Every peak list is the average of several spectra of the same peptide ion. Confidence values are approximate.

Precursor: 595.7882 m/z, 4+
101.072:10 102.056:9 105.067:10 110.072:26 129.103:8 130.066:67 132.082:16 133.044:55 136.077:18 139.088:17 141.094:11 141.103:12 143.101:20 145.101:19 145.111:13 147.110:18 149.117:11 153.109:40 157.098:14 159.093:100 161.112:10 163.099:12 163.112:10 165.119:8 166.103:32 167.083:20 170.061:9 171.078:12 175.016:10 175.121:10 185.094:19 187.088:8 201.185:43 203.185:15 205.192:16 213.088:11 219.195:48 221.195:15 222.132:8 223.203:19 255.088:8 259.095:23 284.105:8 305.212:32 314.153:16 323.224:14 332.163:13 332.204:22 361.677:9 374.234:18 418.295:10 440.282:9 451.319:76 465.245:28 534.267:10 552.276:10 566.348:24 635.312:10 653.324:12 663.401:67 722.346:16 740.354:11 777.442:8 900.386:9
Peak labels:
y1	451.319
y2	566.348
y3	663.401
y3(2+)	332.204
y4	777.442
b1	465.245
b2	552.276
b3	653.324
b4	740.354
b5	900.386
b2-H2O	534.267
b3-H2O	635.312
b4-H2O	722.346
int. PSF-H2O	314.153
int. PSF	332.163
immonium C(cam)	133.044
immonium W	159.093
whole tag	305.212
Interpretation: [+304.2054]-C[+57.0215]STSC[+57.0215]PSFWWNPDK[+304.2054]
Probability correct: 0.99
Modifications: an iTRAQ 8-plex tag on the N-terminus, carbamidomethylation on C1, carbamidomethylation on C5 and an iTRAQ 8-plex tag on K14
Chemical formula: C92[13C]14H154N26[15N]2O30S2
Calculated monoisotopic mass: 2379.1237 Da
Bonds covered: 9 of 13
Order not fixed by the main ion series: P6-W10

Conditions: Organism of origin: Escherichia coli. Fragmentation method: HCD.